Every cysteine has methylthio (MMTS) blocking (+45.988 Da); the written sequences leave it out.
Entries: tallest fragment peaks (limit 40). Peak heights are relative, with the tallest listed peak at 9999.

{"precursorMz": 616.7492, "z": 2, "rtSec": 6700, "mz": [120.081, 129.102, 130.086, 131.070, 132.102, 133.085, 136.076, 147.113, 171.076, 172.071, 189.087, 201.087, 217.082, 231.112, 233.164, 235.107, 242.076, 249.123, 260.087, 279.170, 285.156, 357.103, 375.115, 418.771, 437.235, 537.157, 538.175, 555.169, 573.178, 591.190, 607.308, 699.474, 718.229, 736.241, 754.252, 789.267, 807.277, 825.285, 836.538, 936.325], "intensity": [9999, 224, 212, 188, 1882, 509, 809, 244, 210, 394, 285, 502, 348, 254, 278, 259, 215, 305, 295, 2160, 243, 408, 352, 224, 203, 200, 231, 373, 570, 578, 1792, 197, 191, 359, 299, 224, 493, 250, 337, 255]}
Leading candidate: TDDGSDYAEFL
Confidence: firm, 99%
Mass error: -3.4 ppm; Explained intensity: 73%; Cleavages seen: 6 of 10; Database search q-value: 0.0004; Precursor neutral mass: 1231.484 Da; Specificity: one end was not made by the enzyme
Fragment assignments:
- imm(F), 120.081
- y2, 279.170
- y1, 132.102
- imm(Y), 136.076
- b6, 591.190
- b6-H2O, 573.178
- internal-AE, 201.087
- b8-H2O, 807.277
- b7-H2O, 736.241
- internal-DDGS, 375.115
- b2, 217.082
- b7, 754.252
- internal-DGS, 260.087
- a2, 189.087
- internal-YA, 235.107
- b9-H2O, 936.325
- b8, 825.285
- internal-DGS-H2O, 242.076

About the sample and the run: The specimen is from Marchantia polymorpha. Proteins were cut into peptides with trypsin. Note that the data were acquired on Orbitrap Exploris 480 with HCD fragmentation.